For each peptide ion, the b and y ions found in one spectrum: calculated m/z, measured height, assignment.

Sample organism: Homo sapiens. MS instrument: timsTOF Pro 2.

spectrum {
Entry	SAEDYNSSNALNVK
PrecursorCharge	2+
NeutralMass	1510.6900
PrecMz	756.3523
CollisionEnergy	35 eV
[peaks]
288.119 274 [b(3)]
360.224 812 [y(3)]
403.146 399 [b(4)]
473.308 666 [y(4)]
544.345 311 [y(5)]
566.209 402 [b(5)]
658.388 424 [y(6)]
680.252 373 [b(6)]
745.420 380 [y(7)]
767.284 245 [b(7)]
832.452 999 [y(8)]
854.316 289 [b(8)]
946.495 402 [y(9)]
1039.396 355 [b(10)]
1109.559 289 [y(10)]
1152.480 223 [b(11)]
1224.585 311 [y(11)]
1266.523 296 [b(12)]
1353.628 168 [y(12)]
}

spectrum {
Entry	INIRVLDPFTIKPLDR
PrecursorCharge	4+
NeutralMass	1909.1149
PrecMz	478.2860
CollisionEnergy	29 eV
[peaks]
403.230 350 [y(3)]
500.283 483 [y(4)]
534.814 544 [b(9)++]
543.819 999 [y(9)++]
596.388 383 [b(5)]
601.332 721 [y(10)++]
628.378 483 [y(5)]
709.472 772 [b(6)]
741.462 516 [y(6)]
754.453 200 [b(13)++]
824.499 405 [b(7)]
842.509 322 [y(7)]
989.578 355 [y(8)]
1169.668 283 [b(10)]
}

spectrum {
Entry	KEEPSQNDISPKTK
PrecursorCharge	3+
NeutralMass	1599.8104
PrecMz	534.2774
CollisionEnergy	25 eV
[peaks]
280.674 626 [y(5)++]
387.187 696 [b(3)]
451.751 841 [y(8)++]
464.704 955 [b(8)++]
473.308 670 [y(4)]
515.780 948 [y(9)++]
560.340 740 [y(5)]
564.762 500 [b(10)++]
571.272 999 [b(5)]
607.822 468 [y(11)++]
613.288 677 [b(11)++]
672.344 803 [y(12)++]
673.424 651 [y(6)]
699.331 734 [b(6)]
727.860 632 [b(13)++]
736.865 487 [y(13)++]
788.451 607 [y(7)]
813.374 461 [b(7)]
902.494 379 [y(8)]
928.401 898 [b(8)]
1041.485 594 [b(9)]
}

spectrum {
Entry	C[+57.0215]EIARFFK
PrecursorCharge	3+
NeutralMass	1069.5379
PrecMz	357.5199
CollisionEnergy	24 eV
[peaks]
294.181 999 [y(2)]
299.179 751 [y(4)++]
334.698 933 [y(5)++]
391.240 646 [y(6)++]
441.250 601 [y(3)]
462.723 441 [b(7)++]
597.351 276 [y(4)]
630.303 287 [b(5)]
668.388 579 [y(5)]
}

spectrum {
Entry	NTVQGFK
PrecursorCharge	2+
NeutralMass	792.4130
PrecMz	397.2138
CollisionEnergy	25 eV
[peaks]
294.181 594 [y(2)]
351.203 284 [y(3)]
479.261 999 [y(4)]
578.330 868 [y(5)]
679.377 973 [y(6)]
}

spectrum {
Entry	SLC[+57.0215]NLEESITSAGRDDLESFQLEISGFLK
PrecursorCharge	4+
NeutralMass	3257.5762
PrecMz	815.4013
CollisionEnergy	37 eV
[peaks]
361.154 849 [b(3)]
397.226 486 [y(7)++]
475.197 106 [b(4)]
551.319 248 [y(5)]
588.281 999 [b(5)]
664.403 610 [y(6)]
717.324 681 [b(6)]
793.445 742 [y(7)]
846.366 557 [b(7)]
906.529 822 [y(8)]
931.433 902 [b(17)++]
933.398 690 [b(8)]
995.955 566 [b(18)++]
1034.588 831 [y(9)]
1039.471 875 [b(19)++]
1046.482 601 [b(9)]
1056.534 849 [y(19)++]
1107.058 300 [y(20)++]
1177.034 548 [b(21)++]
1233.576 866 [b(22)++]
1271.637 336 [y(23)++]
1354.640 637 [b(24)++]
1397.731 398 [y(12)]
1625.842 88 [y(14)]
}

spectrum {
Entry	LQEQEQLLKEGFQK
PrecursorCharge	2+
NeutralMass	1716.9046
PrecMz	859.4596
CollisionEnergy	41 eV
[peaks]
242.150 705 [b(2)]
371.193 933 [b(3)]
479.261 367 [y(4)]
608.304 433 [y(5)]
628.294 918 [b(5)]
736.399 823 [y(6)]
756.352 360 [b(6)]
849.483 999 [y(7)]
869.436 213 [b(7)]
962.567 727 [y(8)]
982.520 250 [b(8)]
1090.625 470 [y(9)]
1110.615 375 [b(9)]
1219.668 323 [y(10)]
1239.658 426 [b(10)]
1296.679 360 [b(11)]
1347.727 301 [y(11)]
1476.769 610 [y(12)]
}

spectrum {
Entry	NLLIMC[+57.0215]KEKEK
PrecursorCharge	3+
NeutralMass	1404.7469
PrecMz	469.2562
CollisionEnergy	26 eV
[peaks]
228.134 999 [b(2)]
276.155 748 [y(2)]
341.218 175 [b(3)]
404.250 386 [y(3)]
476.733 940 [y(7)++]
533.275 795 [y(8)++]
533.293 596 [y(4)]
565.807 707 [b(9)++]
589.817 695 [y(9)++]
646.359 730 [y(10)++]
661.388 467 [y(5)]
745.374 689 [b(6)]
821.419 345 [y(6)]
952.459 596 [y(7)]
1002.511 520 [b(8)]
1065.543 397 [y(8)]
}